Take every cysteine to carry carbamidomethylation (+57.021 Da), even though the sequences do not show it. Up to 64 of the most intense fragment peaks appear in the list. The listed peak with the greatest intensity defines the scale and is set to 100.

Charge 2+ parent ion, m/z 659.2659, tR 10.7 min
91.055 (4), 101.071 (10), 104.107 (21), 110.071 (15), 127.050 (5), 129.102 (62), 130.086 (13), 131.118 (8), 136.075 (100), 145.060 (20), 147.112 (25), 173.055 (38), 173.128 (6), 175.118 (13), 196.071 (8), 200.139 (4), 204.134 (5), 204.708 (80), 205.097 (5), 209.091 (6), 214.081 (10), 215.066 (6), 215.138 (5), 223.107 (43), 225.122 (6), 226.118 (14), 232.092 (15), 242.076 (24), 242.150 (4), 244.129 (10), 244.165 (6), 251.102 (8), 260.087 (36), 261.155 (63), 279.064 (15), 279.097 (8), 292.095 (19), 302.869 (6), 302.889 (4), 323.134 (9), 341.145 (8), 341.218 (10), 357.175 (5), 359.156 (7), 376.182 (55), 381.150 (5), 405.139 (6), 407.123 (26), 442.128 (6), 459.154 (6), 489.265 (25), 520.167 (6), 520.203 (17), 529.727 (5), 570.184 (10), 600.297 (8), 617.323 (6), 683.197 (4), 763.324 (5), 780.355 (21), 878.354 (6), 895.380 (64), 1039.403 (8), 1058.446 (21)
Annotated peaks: imm. Q at 101.07; y1-H2O+ at 129.10; y1-NH3+ at 130.09; imm. Y at 136.08; a2+ at 145.06; y1+ at 147.11; b2+ at 173.06; int SY-CO at 223.11; a3+ at 232.09; b3-H2O+ at 242.08; int QI at 242.15; y2-NH3+ at 244.13; int SY at 251.10; b3+ at 260.09; y2+ at 261.16; int DM(diox) at 279.06; int YD at 279.10; int M(diox)Q at 292.10; int QID at 357.18; y3-NH3+ at 359.16; y3+ at 376.18; b4-H2O+ at 405.14; int DM(diox)Q at 407.12; int YDM(diox) at 442.13; y4+ at 489.27; b5-H2O+ at 520.17; int DM(diox)QI at 520.20; y8++ at 529.73; int YDM(diox)Q at 570.18; y5-NH3+ at 600.30; y5+ at 617.32; b6-H2O+ at 683.20; y6-NH3+ at 763.32; y6+ at 780.36; y7-NH3+ at 878.35; y7+ at 895.38; y8+ at 1058.45
Ranking:
#1 DGSYDM(diox)QIDNK, 90%
Modified residues: dioxidation on M6 | Molecular formula: C52H80N14O24S | Calculated monoisotopic mass: 1316.5191 Da | Share of listed intensity explained: 74% | Backbone bonds with an ion: 9 of 10 | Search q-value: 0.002 | Protein's organism: Mus musculus | Measured neutral mass: 1316.517 Da

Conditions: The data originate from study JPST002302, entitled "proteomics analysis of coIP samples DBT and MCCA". Sample organism: Mus musculus. Sample conditions: treatment: anti-MCCA antibody pull-down. Digestion of the proteins employed trypsin. Instrument and fragmentation method: Q Exactive, HCD.